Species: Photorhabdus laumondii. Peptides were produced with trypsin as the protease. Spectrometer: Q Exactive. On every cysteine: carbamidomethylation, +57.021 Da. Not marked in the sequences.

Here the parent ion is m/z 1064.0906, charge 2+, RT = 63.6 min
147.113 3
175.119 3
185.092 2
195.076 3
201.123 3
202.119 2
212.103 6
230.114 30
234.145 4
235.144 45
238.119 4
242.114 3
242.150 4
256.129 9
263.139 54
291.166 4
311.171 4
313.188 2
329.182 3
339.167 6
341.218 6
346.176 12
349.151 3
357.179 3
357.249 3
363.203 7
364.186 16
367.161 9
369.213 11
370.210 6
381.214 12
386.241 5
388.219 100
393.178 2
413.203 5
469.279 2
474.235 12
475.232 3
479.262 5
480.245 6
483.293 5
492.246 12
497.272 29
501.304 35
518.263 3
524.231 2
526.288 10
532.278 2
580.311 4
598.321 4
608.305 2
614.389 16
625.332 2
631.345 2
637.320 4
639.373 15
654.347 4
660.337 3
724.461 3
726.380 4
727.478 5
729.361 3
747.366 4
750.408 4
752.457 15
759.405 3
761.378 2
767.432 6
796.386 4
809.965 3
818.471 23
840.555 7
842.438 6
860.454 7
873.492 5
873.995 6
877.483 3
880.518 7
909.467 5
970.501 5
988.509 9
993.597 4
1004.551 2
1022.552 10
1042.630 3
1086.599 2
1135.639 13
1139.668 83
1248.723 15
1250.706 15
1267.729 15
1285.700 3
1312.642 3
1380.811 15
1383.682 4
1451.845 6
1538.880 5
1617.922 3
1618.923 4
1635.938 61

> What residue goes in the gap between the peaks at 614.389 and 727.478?
Measured gap 113.089 versus residue mass 113.084: a match to leucine or isoleucine (L/I).

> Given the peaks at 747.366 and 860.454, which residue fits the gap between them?
For a gap of 113.088, the match is leucine or isoleucine (L/I), with residue mass 113.084.

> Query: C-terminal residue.
K = lysine.

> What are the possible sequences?
YVTQPSALQPSDLIILPGSK
Confidence: 0.99
Close rivals: none in contention

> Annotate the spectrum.
- 388.219: y4
- 1139.668: y11
- 1635.938: y16
- 263.139: b2
- 235.144: a2
- 501.304: y5
- 230.114: internal-TQ
- 497.272: internal-PSALQ
- 818.471: y16++
- 614.389: y6
- 364.186: b3
- 1380.811: y13
- 1250.706: y12-NH3
- 1267.729: y12
- 639.373: internal-PSDLII
- 346.176: b3-H2O
- 474.235: b4-H2O
- 492.246: b4
- 369.213: internal-PSAL
- 526.288: internal-PSDLI
- 256.129: internal-PSA
- 988.509: b9
- 860.454: b8
- 840.555: y8
- 370.210: y4-H2O
- 212.103: internal-TQ-H2O
- 873.995: y17-NH3++
- 1451.845: y14
- 842.438: b8-H2O
- 413.203: internal-PSDL
- 1538.880: y15
- 873.492: y17-H2O++
- 727.478: y7
- 970.501: b9-H2O
- 483.293: y5-H2O
- 1383.682: b13-NH3
- 291.166: y3
- 238.119: internal-PSA-H2O
- 234.145: y2
- 747.366: b7
- 242.150: internal-LQ
- 1618.923: y16-H2O isotope
- 311.171: internal-VTQ-H2O
- 329.182: internal-VTQ
- 147.113: y1
- 475.232: b4-H2O isotope
- 729.361: b7-H2O
- 201.123: internal-VT
- 1617.922: y16-H2O
- 809.965: y16-NH3++
- 242.114: internal-PGS
- 185.092: internal-PS
- 313.188: internal-ALQ
- 202.119: internal-TQ-CO

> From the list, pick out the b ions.
b2, b3, b4, b7, b8 and b9.

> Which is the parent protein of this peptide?
Cobyric acid synthase (cobQ, Q7N2T7), residues 281 to 300.

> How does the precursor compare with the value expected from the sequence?
The m/z calculates to 1064.0884, so the error is +2.0 ppm.